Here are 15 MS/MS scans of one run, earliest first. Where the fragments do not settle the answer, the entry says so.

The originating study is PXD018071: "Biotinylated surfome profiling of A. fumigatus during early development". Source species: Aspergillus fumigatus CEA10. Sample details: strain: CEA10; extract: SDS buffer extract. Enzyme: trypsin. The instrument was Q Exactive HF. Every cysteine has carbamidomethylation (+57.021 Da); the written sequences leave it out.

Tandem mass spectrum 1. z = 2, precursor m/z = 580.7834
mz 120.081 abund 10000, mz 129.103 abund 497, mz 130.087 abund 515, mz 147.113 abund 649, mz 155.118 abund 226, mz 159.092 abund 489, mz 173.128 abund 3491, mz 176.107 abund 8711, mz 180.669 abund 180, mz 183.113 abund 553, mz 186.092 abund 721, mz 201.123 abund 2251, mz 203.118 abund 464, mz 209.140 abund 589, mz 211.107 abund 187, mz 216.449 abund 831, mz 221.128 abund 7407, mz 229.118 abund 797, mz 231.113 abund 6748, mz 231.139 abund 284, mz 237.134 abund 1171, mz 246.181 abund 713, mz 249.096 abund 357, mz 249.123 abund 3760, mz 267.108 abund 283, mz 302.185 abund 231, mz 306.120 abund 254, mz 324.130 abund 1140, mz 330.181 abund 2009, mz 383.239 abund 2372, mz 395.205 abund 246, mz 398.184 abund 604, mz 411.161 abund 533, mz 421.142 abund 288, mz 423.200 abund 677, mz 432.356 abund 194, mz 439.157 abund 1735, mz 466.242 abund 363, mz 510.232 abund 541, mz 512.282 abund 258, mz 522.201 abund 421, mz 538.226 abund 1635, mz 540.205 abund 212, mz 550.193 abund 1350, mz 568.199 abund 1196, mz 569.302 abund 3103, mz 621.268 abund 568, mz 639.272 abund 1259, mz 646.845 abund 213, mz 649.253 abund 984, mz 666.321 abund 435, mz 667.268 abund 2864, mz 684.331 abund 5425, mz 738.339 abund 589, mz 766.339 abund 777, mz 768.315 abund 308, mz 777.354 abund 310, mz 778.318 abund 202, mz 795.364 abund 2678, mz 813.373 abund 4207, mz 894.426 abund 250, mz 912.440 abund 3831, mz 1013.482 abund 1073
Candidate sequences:
#1 FTVEN[Deamidated]GEHVK (confidence 99%)
Error: +1.1 ppm; Intensity explained: 72%; Bond coverage: 9 of 9; Protein match: Acetyl-CoA carboxylase (CUT6, A0A9P8NP38); Location: 707-716; Organism: Aspergillus fumigatus; Residues whose order the peaks leave open: none
Peak labels:
y1 147.113
y2 246.181
y3 383.239
y4 512.282
y5 569.302
y6 684.331
y7 813.373
y8 912.440
y9 1013.482
b2 249.123
b7 778.318
y1-H2O 129.103
y1-NH3 130.087
y6-H2O 666.321
y7-H2O 795.364
y7-H2O++ 398.184
y8-H2O 894.426
b2-H2O 231.113
b3-H2O 330.181
a2 221.128
TV-CO internal 173.128
TV-H2O internal 183.113
TV internal 201.123
HV-CO internal 209.140
VE-H2O internal 211.107
VE internal 229.118
HV internal 237.134
EH-H2O internal 249.096
EH internal 267.108
GEH-H2O internal 306.120
GEH internal 324.130
GEHV internal 423.200
N[Deamidated]GEH internal 439.157
F immonium 120.081

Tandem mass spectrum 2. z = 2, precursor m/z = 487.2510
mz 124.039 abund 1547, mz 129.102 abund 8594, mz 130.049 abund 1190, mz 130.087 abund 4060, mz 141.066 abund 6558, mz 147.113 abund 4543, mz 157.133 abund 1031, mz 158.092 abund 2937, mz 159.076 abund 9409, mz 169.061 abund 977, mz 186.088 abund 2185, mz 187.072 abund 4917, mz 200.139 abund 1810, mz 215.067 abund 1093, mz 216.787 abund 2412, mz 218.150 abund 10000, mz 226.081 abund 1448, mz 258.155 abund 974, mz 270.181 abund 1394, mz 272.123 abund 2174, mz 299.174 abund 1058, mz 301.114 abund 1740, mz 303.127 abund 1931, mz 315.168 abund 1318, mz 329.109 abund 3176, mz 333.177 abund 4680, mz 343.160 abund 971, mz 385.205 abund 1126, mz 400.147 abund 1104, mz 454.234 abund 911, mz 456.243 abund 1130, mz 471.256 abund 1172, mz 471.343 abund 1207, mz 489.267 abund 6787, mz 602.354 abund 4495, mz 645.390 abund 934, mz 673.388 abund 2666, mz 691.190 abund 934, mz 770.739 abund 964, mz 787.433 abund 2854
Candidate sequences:
#1 GENALK[Formyl]DAK (confidence 90%)
Error: -0.2 ppm; Intensity explained: 75%; Bond coverage: 7 of 8; Protein match: Keratin, type II cytoskeletal 1 (KRT1, P04264); Location: 433-441; Organism: Homo sapiens; Residues whose order the peaks leave open: G1-E2
Peak labels:
y1 147.113
y2 218.150
y3 333.177
y4 489.267
y5 602.354
y6 673.388
y7 787.433
b2 187.072
b3 301.114
y1-H2O 129.102
y1-NH3 130.087
y2-H2O 200.139
y3-H2O 315.168
y4-H2O 471.256
b2-H2O 169.061
a2 159.076
NA-CO internal 158.092
NA internal 186.088
LK[Formyl] internal 270.181
K[Formyl]D internal 272.123
NAL internal 299.174
K[Formyl]DA internal 343.160
LK[Formyl]D internal 385.205
ALK[Formyl]D internal 456.243

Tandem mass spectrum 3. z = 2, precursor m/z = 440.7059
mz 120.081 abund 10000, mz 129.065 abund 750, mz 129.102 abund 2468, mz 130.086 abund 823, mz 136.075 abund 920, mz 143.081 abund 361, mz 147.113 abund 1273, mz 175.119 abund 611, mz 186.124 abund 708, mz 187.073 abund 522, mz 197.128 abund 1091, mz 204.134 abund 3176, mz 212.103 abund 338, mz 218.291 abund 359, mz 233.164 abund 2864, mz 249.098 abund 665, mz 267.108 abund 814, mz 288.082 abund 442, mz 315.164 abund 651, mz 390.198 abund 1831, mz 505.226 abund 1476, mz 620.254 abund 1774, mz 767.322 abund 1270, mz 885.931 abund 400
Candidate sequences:
#1 LFDN[Deamidated]GEGK (confidence 99%)
Error: -0.2 ppm; Intensity explained: 82%; Bond coverage: 6 of 7; Protein match: Ser/Thr protein phosphatase family protein (KXV57_004312, A0A8H4MUL5); Location: 209-216; Organism: Aspergillus fumigatus; Residues whose order the peaks leave open: G5-E6
Peak labels:
y1 147.113
y2 204.134
y4 390.198
y5 505.226
y6 620.254
y7 767.322
y1-H2O 129.102
y1-NH3 130.086
y2-H2O 186.124
y3-H2O 315.164
a2 233.164
GE internal 187.073
DN[Deamidated]G internal 288.082
F immonium 120.081

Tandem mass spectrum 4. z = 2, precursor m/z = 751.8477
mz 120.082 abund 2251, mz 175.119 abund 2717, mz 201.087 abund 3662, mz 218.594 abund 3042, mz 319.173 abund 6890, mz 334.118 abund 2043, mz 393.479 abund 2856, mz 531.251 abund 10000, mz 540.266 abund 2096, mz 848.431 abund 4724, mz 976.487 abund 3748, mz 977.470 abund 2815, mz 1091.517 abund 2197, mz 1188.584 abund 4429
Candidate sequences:
#1 AENPDQGFIPDSGR (confidence 99%)
Error: +0.7 ppm; Intensity explained: 76%; Bond coverage: 8 of 13; Protein match: 3-methylcrotonyl-CoA carboxylase subunit alpha (MccA) (KXV57_004123, A0A9P8NIW8); Location: 379-392; Organism: Aspergillus fumigatus; Residues whose order the peaks leave open: A1-E2, G7-I9, P10-D11, S12-G13
Peak labels:
y1 175.119
y3 319.173
y5 531.251
y8 848.431
y9 976.487
y10 1091.517
y11 1188.584
b2 201.087
F immonium 120.082

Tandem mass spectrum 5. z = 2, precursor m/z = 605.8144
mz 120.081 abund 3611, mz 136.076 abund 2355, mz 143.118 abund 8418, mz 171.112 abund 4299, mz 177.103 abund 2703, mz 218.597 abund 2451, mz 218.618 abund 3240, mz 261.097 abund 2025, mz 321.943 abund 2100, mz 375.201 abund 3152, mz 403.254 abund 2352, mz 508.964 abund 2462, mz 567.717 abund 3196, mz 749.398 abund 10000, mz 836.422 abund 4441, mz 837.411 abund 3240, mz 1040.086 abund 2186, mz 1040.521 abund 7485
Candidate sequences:
#1 AVGFSPSYQVR (confidence 80%)
Peak labels:
y6 749.398
y7 836.422
y9 1040.521
b2 171.112
b4 375.201
a2 143.118
F immonium 120.081
Y immonium 136.076

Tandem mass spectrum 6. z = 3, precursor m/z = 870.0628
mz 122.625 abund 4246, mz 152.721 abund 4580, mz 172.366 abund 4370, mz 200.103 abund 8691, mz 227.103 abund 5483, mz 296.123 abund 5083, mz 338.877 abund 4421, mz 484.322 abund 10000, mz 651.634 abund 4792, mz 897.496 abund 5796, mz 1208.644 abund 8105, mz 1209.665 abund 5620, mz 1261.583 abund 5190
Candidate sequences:
#1 AQQGEEEDEAPESPDVHFEPVIR (confidence 60%)
Peak labels:
y4 484.322
y7 897.496
y10 1208.644
b2 200.103
PE internal 227.103

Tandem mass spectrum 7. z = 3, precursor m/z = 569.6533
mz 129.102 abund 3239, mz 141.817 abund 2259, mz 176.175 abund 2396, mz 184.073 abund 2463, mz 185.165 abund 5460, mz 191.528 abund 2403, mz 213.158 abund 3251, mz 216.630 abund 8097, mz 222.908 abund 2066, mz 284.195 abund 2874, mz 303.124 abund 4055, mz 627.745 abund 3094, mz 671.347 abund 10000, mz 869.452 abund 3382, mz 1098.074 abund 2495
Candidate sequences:
#1 VLAVDLLNPTPQAEAR (confidence 90%)
Error: +1.0 ppm; Intensity explained: 43%; Bond coverage: 4 of 15; Protein match: 40S ribosomal protein S27 (KXV57_009208, A0A9P8NF08); Location: 506-521; Organism: Aspergillus fumigatus; Residues whose order the peaks leave open: V1-L2, V4-N8, P9-T10, P11-R16
Peak labels:
y6 671.347
y8 869.452
b2 213.158
b3 284.195
a2 185.165

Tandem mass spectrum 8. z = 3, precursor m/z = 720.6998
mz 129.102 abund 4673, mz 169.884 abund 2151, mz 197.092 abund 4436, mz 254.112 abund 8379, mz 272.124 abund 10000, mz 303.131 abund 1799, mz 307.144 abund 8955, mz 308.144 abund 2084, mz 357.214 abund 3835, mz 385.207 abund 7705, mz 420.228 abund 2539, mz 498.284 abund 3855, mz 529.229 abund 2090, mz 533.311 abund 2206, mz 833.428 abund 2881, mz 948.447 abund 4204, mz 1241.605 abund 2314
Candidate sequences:
#1 [Formyl]-VSGLLVKEGDSVDGQDLICK (confidence 40%)
Peak labels:
y2 307.144
y3 420.228
y4 533.311
y7 833.428
y8 948.447
b3 272.124
b4 385.207
y1-H2O 129.102
b2-H2O 197.092
b3-H2O 254.112
a4 357.214

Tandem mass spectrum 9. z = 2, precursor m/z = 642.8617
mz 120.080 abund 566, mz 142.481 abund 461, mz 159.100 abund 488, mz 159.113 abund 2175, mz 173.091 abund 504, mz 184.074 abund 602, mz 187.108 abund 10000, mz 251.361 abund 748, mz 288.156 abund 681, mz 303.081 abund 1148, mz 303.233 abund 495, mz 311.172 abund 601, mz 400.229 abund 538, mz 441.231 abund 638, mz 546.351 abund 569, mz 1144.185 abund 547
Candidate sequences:
#1 SVATGGLINIATPA (confidence 60%)
Peak labels:
y3 288.156
b2 187.108
a2 159.113
AT internal 173.091

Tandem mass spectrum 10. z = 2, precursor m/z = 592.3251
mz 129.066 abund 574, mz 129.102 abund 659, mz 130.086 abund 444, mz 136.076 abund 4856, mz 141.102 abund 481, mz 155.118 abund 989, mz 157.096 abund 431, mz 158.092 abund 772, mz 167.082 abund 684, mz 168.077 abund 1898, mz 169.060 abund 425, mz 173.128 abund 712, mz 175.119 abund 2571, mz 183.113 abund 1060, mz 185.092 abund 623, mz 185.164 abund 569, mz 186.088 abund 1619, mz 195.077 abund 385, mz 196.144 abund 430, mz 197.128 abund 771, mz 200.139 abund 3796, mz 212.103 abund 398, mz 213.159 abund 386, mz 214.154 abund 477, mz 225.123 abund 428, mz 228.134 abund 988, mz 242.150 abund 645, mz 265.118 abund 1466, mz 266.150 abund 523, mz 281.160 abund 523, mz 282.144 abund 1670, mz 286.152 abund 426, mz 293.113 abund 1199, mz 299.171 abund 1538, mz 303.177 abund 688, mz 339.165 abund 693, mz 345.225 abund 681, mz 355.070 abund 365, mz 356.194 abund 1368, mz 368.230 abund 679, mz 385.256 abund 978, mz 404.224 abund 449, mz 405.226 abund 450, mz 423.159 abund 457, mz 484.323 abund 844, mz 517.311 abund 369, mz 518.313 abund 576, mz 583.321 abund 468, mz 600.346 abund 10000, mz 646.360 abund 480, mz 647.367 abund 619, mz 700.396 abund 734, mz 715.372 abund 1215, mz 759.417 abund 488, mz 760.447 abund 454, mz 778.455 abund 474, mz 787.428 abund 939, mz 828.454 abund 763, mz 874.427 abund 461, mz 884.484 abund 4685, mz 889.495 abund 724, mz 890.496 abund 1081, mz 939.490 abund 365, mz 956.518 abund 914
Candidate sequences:
#1 QGLPSSEVPIR selected as M+1 (confidence 90%)
Intensity explained: 29%; Bond coverage: 7 of 10; Protein match: Plasma membrane ATPase (KXV57_006029, A0A8H4IC35); Location: 113-123; Organism: Aspergillus fumigatus; Residues whose order the peaks leave open: Q1-G2, S6-E7, P9-I10
Peak labels:
y1 175.119
y3 385.256
y4 484.323
y6 700.396
y7 787.428
y8 884.484
b2 186.088
b3 299.171
y3-NH3 368.230
b2-H2O 168.077
b2-NH3 169.060
b3-H2O 281.160
b3-NH3 282.144
a2 158.092

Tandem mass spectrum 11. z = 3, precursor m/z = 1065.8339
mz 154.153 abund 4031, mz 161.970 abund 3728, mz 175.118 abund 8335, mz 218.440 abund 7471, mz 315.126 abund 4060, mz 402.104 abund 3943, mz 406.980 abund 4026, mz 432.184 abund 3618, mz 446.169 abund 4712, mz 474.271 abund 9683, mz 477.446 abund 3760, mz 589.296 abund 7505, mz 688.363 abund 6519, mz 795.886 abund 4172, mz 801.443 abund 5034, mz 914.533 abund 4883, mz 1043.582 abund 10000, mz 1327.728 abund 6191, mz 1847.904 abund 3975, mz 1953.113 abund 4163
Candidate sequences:
#1 MADQYVEVPGGTNNN[Deamidated]NYANVELIVDVAER (confidence 25%)
#2 MADQYVEVPGGTNN[Deamidated]NNYANVELIVDVAER (confidence 25%)
#3 MADQYVEVPGGTN[Deamidated]NNNYANVELIVDVAER (confidence 25%)
#4 MADQYVEVPGGTNNNN[Deamidated]YANVELIVDVAER (confidence 15%)
Protein match: Acetyl-CoA carboxylase (CUT6, A0A9P8NP38); Location: 106-134; Organism: Aspergillus fumigatus
Peak labels (best match):
y1 175.118
y4 474.271
y5 589.296
y6 688.363
y7 801.443
y8 914.533
y9 1043.582
y12 1327.728
b4 446.169

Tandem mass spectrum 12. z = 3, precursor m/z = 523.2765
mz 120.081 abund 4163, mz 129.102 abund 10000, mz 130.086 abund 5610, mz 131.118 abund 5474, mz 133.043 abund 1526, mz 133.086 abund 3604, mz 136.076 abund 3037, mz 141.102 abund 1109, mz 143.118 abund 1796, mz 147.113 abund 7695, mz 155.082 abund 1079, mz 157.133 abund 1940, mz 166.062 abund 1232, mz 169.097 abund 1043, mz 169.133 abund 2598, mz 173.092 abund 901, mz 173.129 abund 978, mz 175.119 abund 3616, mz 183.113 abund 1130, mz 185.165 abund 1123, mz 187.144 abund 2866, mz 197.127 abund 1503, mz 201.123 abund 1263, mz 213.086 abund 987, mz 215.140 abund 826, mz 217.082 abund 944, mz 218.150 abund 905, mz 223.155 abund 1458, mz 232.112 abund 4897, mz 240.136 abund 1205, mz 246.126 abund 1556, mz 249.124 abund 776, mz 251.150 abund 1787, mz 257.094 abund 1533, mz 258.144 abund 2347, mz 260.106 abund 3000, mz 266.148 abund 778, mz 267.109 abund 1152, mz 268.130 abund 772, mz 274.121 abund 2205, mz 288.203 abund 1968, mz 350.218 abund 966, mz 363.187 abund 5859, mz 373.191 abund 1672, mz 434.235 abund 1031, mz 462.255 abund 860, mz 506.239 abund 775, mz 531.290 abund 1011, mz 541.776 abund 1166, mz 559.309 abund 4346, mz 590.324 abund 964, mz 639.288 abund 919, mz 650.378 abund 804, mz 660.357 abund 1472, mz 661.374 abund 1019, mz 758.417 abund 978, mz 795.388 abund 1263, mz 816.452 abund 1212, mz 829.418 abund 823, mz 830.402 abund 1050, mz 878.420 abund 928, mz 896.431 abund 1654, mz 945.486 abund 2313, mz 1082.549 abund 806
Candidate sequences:
#1 LCVLHEK[Formyl]TPVSEK (confidence 90%)
Error: +0.1 ppm; Intensity explained: 41%; Bond coverage: 10 of 12; Protein match: Albumin (ALB, P02769); Location: 483-495; Organism: Bos taurus; Residues whose order the peaks leave open: L1-C2, S11-E12
Peak labels:
y1 147.113
y3 363.187
y4 462.255
y5 559.309
y6 660.357
y7 816.452
y8 945.486
y9 1082.549
y9++ 541.776
b2 274.121
b3 373.191
y1-H2O 129.102
y1-NH3 130.086
y2-H2O 258.144
y3-H2O++ 173.092
a2 246.126
VLH internal 350.218
C(cam) immonium 133.043

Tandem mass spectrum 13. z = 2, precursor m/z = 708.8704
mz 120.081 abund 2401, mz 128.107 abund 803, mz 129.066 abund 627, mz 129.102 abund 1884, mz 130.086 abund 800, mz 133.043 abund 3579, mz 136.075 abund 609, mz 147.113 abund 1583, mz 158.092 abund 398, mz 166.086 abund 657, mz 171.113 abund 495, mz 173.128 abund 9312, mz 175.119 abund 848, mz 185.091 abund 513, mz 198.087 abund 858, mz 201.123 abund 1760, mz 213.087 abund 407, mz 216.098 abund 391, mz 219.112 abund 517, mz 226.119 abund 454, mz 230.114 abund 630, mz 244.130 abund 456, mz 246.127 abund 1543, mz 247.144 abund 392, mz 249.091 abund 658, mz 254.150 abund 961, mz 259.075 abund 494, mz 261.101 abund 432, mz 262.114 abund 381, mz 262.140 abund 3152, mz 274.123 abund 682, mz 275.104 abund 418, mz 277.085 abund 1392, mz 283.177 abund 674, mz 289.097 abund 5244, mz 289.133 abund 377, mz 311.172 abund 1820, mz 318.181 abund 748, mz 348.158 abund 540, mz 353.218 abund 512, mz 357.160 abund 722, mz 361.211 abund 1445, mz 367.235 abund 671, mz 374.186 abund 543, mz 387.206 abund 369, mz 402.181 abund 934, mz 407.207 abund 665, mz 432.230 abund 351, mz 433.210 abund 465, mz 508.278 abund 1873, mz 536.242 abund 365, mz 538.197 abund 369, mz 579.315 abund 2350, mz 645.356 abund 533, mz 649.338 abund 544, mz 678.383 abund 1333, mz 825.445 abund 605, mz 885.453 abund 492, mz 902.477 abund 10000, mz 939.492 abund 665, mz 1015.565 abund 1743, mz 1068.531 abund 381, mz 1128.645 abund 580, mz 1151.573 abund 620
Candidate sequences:
#1 GACLLPK[Formyl]IETMR (confidence 85%)
Error: -0.2 ppm; Intensity explained: 38%; Bond coverage: 7 of 11; Protein match: Albumin (ALB, P02769); Location: 198-209; Organism: Bos taurus; Residues whose order the peaks leave open: G1-A2, P6-K7, I8-E9, T10-M11
Peak labels:
y1 175.119
y3 407.207
y5 649.338
y7 902.477
y8 1015.565
y8++ 508.278
y9 1128.645
b2 129.066
b3 289.097
b4 402.181
y1-NH3 158.092
y2-NH3 289.133
y7-NH3 885.453
a3 261.101
a4 374.186
LPK[Formyl] internal 367.235
CLL internal 387.206
C(cam) immonium 133.043

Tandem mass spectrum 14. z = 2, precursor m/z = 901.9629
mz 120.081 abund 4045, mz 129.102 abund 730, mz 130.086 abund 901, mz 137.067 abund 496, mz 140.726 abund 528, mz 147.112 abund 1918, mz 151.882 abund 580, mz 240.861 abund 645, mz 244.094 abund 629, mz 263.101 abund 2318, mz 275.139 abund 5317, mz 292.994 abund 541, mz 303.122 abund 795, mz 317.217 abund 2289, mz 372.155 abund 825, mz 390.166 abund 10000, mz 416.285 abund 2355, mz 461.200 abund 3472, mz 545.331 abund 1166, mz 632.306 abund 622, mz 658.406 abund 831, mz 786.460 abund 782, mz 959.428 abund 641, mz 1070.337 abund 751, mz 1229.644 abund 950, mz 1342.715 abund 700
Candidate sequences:
#1 [Formyl]-VFDALNDVDQLEVGIK (confidence 80%)
Peak labels:
y1 147.112
y3 317.217
y4 416.285
y5 545.331
y6 658.406
y7 786.460
y11 1229.644
y12 1342.715
b2 275.139
b3 390.166
b4 461.200
y1-H2O 129.102
y1-NH3 130.086
b3-H2O 372.155
DQ internal 244.094
FD internal 263.101
F immonium 120.081

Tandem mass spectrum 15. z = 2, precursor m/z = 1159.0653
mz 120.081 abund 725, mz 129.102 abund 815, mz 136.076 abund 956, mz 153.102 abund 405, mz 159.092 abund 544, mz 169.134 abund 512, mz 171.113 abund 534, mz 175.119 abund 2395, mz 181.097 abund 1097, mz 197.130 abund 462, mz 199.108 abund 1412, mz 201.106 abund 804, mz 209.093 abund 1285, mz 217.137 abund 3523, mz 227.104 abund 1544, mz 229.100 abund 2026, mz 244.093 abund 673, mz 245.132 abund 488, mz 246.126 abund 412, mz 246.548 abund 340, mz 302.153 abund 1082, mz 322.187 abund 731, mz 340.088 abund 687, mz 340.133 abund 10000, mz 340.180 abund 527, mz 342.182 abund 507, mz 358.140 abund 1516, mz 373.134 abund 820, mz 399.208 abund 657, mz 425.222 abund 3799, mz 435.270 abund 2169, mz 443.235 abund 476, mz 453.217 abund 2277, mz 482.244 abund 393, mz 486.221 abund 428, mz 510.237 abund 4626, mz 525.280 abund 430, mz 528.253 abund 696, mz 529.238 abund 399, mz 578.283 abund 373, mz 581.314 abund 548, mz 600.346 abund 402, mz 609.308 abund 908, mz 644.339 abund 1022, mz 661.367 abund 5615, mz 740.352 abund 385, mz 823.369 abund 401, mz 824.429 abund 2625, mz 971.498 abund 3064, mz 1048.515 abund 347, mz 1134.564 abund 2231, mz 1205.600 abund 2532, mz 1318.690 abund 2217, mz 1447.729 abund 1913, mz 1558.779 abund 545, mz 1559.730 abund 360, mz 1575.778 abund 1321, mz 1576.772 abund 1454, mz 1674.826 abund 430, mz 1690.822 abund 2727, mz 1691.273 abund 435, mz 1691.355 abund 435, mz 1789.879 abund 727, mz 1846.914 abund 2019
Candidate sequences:
#1 EPMIGVN[Deamidated]QELAYFYPELFR (confidence 60%)
#2 EPMIGVNQ[Deamidated]ELAYFYPELFR (confidence 40%)
Protein match: Alpha-S1-casein (CSN1S1, P02662); Location: 148-166; Organism: Bos taurus
Peak labels (best match):
y1 175.119
y2 322.187
y3 435.270
y5 661.367
y6 824.429
y7 971.498
y8 1134.564
y9 1205.600
y10 1318.690
y11 1447.729
y12 1575.778
y13 1690.822
y14 1789.879
y15 1846.914
b2 227.104
b3 358.140
b5 528.253
y5-NH3 644.339
y12-NH3 1558.779
b2-H2O 209.093
b3-H2O 340.133
b4-H2O 453.217
b5-H2O 510.237
b6-H2O 609.308
a2 199.108
IG internal 171.113
PM-CO internal 201.106
MI-CO internal 217.137
PM internal 229.100
N[Deamidated]Q internal 244.093
MI internal 245.132
MIG internal 302.153
PMI internal 342.182
N[Deamidated]QE internal 373.134
PMIG internal 399.208
N[Deamidated]QEL internal 486.221
F immonium 120.081
Y immonium 136.076
y12 13C 1576.772